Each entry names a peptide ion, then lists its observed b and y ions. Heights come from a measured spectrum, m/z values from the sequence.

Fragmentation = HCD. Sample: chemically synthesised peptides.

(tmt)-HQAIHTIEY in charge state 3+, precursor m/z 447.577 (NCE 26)
-----
(182.081,58%) y1
(184.118,2%) b1++
(248.147,6%) b2++
(283.666,6%) b3++
(311.124,4%) y2
(340.208,2%) b4++
(367.229,15%) b1
(408.738,57%) b5++
(459.261,100%) b6++
(495.288,5%) b2
(515.803,16%) b7++
(566.325,23%) b3
(580.325,53%) b8++
(679.409,44%) b4
(816.468,5%) b5
(846.436,1%) y7
-----

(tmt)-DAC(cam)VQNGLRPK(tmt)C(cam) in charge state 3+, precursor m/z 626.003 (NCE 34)
-----
(179.048,61%) y1
(317.183,13%) y3++
(345.197,80%) b1
(395.234,4%) y4++
(416.234,22%) b2
(480.287,84%) y6++
(536.306,13%) y2
(537.308,11%) y7++
(576.265,57%) b3
(601.337,12%) y8++
(622.324,24%) b9++
(633.359,100%) y3
(650.872,10%) y9++
(675.333,35%) b4
(730.887,15%) y10++
(766.405,48%) y11++
(803.392,24%) b5
(917.435,11%) b6
(959.566,6%) y6
(974.456,14%) b7
-----

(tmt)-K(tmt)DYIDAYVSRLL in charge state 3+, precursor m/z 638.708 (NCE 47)
-----
(132.102,2%) y1
(245.186,6%) y2
(294.218,5%) b1++
(351.731,100%) b2++
(401.287,4%) y3
(433.263,16%) b3++
(488.319,7%) y4
(489.805,7%) b4++
(547.318,91%) b5++
(582.837,33%) b6++
(587.388,5%) y5
(664.369,10%) b7++
(702.455,6%) b2
(713.903,1%) b8++
(750.451,4%) y6
(821.488,25%) y7
(865.518,2%) b3
(936.515,11%) y8
(1049.599,2%) y9
(1093.629,4%) b5
(1164.667,2%) b6
(1212.662,5%) y10
(1327.689,3%) y11
-----

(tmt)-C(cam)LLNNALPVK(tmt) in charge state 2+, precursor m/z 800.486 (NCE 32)
-----
(376.276,65%) y1
(390.201,26%) b1
(503.285,23%) b2
(572.397,100%) y3
(616.369,29%) b3
(685.481,16%) y4
(730.412,20%) b4
(756.518,10%) y5
(844.455,23%) b5
(870.561,8%) y6
(915.492,38%) b6
(984.604,13%) y7
(1028.576,44%) b7
(1097.688,5%) y8
(1224.697,7%) b9
-----